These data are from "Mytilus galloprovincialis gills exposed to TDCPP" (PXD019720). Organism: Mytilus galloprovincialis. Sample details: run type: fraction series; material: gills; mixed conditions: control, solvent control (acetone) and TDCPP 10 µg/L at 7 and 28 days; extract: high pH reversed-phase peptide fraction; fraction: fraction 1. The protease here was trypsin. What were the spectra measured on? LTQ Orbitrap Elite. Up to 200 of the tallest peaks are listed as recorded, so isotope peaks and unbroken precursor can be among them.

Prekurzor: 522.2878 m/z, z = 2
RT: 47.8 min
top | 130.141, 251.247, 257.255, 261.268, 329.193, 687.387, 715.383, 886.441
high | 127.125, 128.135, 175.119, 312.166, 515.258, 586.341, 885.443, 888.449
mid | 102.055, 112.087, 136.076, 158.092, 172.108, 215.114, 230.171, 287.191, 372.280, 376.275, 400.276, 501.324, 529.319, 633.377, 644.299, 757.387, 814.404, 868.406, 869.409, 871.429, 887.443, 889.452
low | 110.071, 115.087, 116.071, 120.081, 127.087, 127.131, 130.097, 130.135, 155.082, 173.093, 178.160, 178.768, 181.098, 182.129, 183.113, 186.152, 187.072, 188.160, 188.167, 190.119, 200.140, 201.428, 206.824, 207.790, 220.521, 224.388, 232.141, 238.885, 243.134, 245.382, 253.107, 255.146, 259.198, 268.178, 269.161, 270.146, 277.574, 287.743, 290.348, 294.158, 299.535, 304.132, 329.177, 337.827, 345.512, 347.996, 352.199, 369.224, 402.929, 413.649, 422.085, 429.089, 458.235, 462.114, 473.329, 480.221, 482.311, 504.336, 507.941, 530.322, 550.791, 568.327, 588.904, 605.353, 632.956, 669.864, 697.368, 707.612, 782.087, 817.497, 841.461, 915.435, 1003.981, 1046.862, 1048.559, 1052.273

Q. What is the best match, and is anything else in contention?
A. (tmt)-GLEGEPGR (prob. 0.99)

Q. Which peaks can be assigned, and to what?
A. 175.12 y1, 232.14 y2, 329.19 y3, 458.24 y4, 515.26 y5, 644.30 y6, 757.39 y7, 287.19 b1, 400.28 b2, 529.32 b3, 586.34 b4, 715.38 b5, 158.09 y1-NH3, 215.11 y2-NH3, 312.17 y3-NH3, 568.33 b4-H2O, 697.37 b5-H2O, 259.20 a1, 372.28 a2, 501.32 a3, 687.39 a5, 102.06 immonium E, 112.09 immonium R-NH3, 230.17 tag ion, 127.13 reporter ion, 127.13 reporter ion, 128.14 reporter ion, 130.14 reporter ion, 130.14 reporter ion, 530.32 b3 13C

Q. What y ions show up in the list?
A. y1, y2, y3, y4, y5, y6 and y7.

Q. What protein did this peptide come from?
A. Collagen, type IV, alpha (MGAL_10B042321, A0A8B6CLB1), residues 1270 to 1277.

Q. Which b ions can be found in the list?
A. b1, b2, b3, b4 and b5.

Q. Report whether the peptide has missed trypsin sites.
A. It has none.